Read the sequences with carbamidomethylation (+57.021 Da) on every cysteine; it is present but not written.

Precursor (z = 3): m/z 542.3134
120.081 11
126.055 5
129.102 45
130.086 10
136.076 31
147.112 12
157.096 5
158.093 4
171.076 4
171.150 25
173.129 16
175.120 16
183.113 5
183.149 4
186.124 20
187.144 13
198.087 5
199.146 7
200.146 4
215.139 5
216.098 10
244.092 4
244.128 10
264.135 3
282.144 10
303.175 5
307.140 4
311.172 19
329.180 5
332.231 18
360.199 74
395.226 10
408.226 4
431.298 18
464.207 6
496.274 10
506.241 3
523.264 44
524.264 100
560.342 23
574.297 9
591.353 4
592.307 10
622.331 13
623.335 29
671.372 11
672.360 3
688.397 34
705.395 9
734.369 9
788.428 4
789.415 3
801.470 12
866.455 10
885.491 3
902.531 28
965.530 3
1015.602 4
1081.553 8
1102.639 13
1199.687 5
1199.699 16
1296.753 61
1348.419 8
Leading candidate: QSLPPSLTIQEVGKK [confident]
Mods: none | Elemental formula: C72H125N19O23 | Precursor error: -0.7 ppm | Matched intensity: 43% | Backbone bonds with an ion: 12 of 14 | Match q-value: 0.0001 | Source protein: 60S ribosomal protein L38 (BJF96_g6212, A0A2J8DC25) | Taxon: Verticillium dahliae | Precursor neutral mass: 1623.918 Da | Order not fixed by the main ion series: Q1-S2, G13-K14
Ions assigned: 1296.75 y12, 129.10 y1-H2O, 688.40 y6, 902.53 y8, 560.34 y5, 311.17 b3-H2O, 332.23 y3, 431.30 y4, 1199.70 y11, 1102.64 y10, 147.11 y1, 801.47 y7, 671.37 y6-NH3, 592.31 b6-H2O, 395.23 int SLPP, 282.14 int PPS, 130.09 y1-NH3, 216.10 b2, 496.27 int PPSLT, 705.40 b7-H2O, 329.18 b3, 198.09 b2-H2O, 408.23 b4-H2O, 1015.60 y9, 591.35 y11-H2O(2+), 885.49 y8-NH3, 264.14 int PPS-H2O

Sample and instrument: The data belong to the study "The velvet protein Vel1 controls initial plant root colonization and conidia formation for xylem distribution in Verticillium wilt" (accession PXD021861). The sample was prepared from Verticillium dahliae JR2. Recorded for this sample: strain: JR2; material: mycelium; medium: potato dextrose medium; time: 72 h growth; extract: GFP-Trap affinity pull-down. The enzyme used for digestion was trypsin. Mass spectrometer: Q Exactive HF. Fragment peaks have been charge-reduced to 1+ wherever their charge could be determined.